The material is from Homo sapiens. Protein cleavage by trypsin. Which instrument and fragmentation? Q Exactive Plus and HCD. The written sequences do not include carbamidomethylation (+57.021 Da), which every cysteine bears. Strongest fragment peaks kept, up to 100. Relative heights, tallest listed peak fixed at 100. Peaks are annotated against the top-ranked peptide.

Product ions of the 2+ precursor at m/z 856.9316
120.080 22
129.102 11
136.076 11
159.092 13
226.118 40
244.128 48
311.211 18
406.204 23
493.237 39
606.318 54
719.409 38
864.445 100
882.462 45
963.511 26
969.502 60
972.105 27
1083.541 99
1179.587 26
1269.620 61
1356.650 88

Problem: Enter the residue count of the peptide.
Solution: 16 residues in total.

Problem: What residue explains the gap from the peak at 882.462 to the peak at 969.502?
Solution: The residue matching the gap of 87.040 is serine (S), residue mass 87.032.

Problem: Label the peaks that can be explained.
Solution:
| m/z | ion |
|---|---|
| 129.102 | a2 |
| 136.076 | imm Y |
| 159.092 | imm W |
| 226.118 | b3-H2O |
| 244.128 | b3 |
| 406.204 | y4 |
| 493.237 | y5 |
| 606.318 | y6 |
| 719.409 | y7 |
| 864.445 | y8-H2O |
| 882.462 | y8 |
| 969.502 | y9 |
| 1083.541 | y10 |
| 1269.620 | y11 |
| 1356.650 | y12 |

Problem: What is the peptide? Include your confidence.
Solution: VGSLSWNSYILSSGSR (confidence 0.99)

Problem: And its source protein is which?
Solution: Cell division cycle protein 20 homolog (CDC20, Q12834), residues 271 to 286.